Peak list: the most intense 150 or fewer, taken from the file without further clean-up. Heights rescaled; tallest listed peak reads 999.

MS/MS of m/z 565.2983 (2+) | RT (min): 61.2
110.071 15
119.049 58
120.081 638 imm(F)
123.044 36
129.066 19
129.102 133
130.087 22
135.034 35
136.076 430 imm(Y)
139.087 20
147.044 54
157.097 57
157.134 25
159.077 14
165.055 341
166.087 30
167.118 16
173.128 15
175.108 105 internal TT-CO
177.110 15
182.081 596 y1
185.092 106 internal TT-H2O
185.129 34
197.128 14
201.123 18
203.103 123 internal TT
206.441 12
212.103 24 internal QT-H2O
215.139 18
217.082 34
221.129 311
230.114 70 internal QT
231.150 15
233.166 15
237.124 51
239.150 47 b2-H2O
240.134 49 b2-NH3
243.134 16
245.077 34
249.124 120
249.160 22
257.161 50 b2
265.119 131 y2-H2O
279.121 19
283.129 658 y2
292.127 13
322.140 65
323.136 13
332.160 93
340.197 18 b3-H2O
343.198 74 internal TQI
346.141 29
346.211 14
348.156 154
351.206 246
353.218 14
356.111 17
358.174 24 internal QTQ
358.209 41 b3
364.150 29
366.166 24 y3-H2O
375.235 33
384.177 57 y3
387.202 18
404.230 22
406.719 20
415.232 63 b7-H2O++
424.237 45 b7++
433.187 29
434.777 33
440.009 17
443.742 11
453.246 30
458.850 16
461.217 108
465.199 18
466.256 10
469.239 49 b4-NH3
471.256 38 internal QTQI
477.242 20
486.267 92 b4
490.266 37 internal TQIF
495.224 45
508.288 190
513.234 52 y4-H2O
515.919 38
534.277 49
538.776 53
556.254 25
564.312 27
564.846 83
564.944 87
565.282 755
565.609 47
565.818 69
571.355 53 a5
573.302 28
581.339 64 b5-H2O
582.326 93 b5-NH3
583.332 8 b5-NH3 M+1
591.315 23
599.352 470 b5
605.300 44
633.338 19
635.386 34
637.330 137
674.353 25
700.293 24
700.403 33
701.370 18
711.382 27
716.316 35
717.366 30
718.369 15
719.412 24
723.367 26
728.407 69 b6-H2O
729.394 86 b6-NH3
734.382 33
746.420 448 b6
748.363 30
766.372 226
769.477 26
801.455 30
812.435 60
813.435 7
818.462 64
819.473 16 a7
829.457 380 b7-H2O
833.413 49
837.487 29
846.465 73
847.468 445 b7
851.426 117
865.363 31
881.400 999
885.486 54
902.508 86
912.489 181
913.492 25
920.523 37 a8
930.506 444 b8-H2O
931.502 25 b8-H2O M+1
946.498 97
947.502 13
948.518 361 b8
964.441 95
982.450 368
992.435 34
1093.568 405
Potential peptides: {"KQTQIFTTY": "near certain"}
PTMs: none
Molecular formula: C52H80N12O16
Calculated monoisotopic mass: 1128.5815 Da
Share of listed intensity explained: 46%
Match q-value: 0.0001
Observed mass: 1128.582 Da
Likely also present: FTDEESRVF, 2+, precursor 565.26. Ions: y1 166.087, b2 249.124, b3 364.150, y4 508.288, y5 637.330, y6 766.372, y7 881.400, b8 964.441, y8 982.450

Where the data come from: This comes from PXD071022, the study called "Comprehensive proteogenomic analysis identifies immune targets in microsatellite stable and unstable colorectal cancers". In terms of species, the sample is from Homo sapiens. Experimental condition: material: primary tumor tissue (colon); clinical group: colorectal adenocarcinoma; extract: HLA class I peptides (W6/32 immunoprecipitation). These are peptides measured without any protease digest. Acquired on Orbitrap Ascend.